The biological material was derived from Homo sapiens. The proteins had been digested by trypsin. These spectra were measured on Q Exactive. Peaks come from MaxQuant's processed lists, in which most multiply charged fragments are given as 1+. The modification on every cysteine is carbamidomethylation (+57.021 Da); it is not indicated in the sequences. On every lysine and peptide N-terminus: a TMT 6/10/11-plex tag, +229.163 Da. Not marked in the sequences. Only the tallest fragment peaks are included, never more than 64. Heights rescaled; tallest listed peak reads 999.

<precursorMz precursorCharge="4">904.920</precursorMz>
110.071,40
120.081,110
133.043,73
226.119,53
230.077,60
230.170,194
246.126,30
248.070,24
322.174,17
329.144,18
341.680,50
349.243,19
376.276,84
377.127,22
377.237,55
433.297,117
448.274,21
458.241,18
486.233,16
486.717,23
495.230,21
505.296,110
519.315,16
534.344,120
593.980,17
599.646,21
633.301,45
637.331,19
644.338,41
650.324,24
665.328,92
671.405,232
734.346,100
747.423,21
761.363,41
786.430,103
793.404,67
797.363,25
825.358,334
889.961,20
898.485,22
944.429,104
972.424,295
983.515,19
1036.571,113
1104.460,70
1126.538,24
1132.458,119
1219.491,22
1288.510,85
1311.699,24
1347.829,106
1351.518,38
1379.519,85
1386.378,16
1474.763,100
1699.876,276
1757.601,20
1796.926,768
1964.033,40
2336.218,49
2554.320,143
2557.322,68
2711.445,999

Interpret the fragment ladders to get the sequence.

The precursor is at m/z 904.920, its charge is 4+, and its neutral mass is 3615.651 Da.

Reading from the C-terminal end, the y series starts at water plus a proton (19.018):
y1 376.276: +357.258 = K(+229.16)
y2 433.297: +57.021 = G
y3 534.344: +101.047 = T
y4 671.405: +137.061 = H
y5 786.430: +115.025 = D
y7 1036.571: +250.141 = tentatively H + L/I, order unknown
y9 1311.699: +275.128 = tentatively F + Q, order unknown
y10 1474.763: +163.064 = Y
y12 1699.876: +225.113 = tentatively P + Q, order unknown
y13 1796.926: +97.050 = P
Beyond the last y ion, up to the whole peptide (MH+): 1819.73 = a gap, left open

b-ion ladder, read starting at the N-terminus, from a single proton (1.007):
b1 377.237: +376.230 = F with the terminal +229.16
b2 505.296: +128.059 = Q
b3 665.328: +160.032 = C(+57.02)
b4 825.358: +160.030 = C(+57.02)
b5 972.424: +147.066 = F
b6 1132.458: +160.034 = C(+57.02)
b7 1219.491: +87.033 = S
b8 1379.519: +160.028 = C(+57.02)

From b 1379.519, y 1796.926 and the neutral mass: 441.22 = a gap, left open

What the steps support is FQCCFCSC[441.22 Da]P[225.113 Da]Y[275.128 Da][250.141 Da]DHTGK; they leave the rest open.

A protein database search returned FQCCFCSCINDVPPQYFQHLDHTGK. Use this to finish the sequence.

441.22 = INDV (calculated 441.222)
225.113 = PQ (calculated 225.111)
275.128 = FQ (calculated 275.127)
250.141 = HL (calculated 250.143)
Whole peptide: calculated 3615.656 Da, measured 3615.651.

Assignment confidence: firm
Ions assigned: 110.07 imm H, 120.08 imm F, 133.04 imm C(cam), 226.12 internal-PQ, 230.08 internal-ND, 230.17 intact tag, 248.07 internal-CS, 329.14 internal-NDV, 349.24 a1, 376.28 y1, 377.24 b1, 433.30 y2, 486.23 internal-PPQY, 505.30 b2, 534.34 y3, 599.65 y13+++, 633.30 internal-PPQYF, 637.33 a3, 665.33 b3, 671.41 y4, 761.36 internal-PPQYFQ, 786.43 y5, 793.40 y11-NH3++, 797.36 a4, 825.36 b4, 889.96 y13-H2O++, 944.43 a5, 972.42 b5, 1036.57 y7, 1104.46 a6, 1132.46 b6, 1219.49 b7, 1311.70 y9, 1351.52 a8, 1379.52 b8, 1474.76 y10, 1699.88 y12, 1796.93 y13